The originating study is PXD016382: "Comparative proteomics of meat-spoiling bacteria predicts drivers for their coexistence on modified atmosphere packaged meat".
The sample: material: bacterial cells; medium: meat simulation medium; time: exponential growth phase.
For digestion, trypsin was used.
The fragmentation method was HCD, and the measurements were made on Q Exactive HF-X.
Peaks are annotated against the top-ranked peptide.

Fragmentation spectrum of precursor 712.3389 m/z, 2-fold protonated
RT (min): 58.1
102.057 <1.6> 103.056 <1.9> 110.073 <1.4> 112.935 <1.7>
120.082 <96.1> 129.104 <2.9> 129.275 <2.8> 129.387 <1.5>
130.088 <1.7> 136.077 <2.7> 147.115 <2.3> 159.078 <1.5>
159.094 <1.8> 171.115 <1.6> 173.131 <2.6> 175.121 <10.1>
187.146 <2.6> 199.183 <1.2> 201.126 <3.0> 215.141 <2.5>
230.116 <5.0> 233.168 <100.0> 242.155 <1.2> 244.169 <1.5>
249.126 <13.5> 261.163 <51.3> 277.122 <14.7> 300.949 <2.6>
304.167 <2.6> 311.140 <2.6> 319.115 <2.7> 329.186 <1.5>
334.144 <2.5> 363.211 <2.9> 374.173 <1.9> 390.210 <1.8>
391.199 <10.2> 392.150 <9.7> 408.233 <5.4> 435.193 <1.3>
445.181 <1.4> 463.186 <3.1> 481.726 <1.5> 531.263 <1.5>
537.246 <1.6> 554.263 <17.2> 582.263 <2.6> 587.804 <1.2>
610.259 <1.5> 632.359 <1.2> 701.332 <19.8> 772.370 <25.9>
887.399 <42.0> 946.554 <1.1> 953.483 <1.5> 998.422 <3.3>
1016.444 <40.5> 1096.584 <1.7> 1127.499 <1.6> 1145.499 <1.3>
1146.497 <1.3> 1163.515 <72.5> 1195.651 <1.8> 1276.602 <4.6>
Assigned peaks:
102.057	Imm-E
120.082	Imm-F
136.077	Imm-Y
175.121	y1+
233.168	a2+
249.126	internal FE-CO
261.163	b2+
277.122	internal FE
304.167	y2+
334.144	internal DAF
374.173	y3-NH3+
390.210	internal LFE
391.199	y3+
392.150	internal FED
408.233	b3+
435.193	y7-H2O++
463.186	internal FEDA
554.263	y4+
582.263	y9++
701.332	y5+
772.370	y6+
887.399	y7+
1016.444	y8+
1145.499	y9-H2O+
1146.497	y9-NH3+
1163.515	y9+
1276.602	y10+
Possible peptides:
1. FLFEDAFYSER - 99%
PTMs: none | Elemental formula: C68H90N14O20 | Calculated mass: 1422.6456 Da | Precursor mass error: +12.4 ppm | Matched intensity: 88% | Bond coverage: 10 of 10 | Measured neutral mass: 1422.663 Da | Stretches of unproven order: none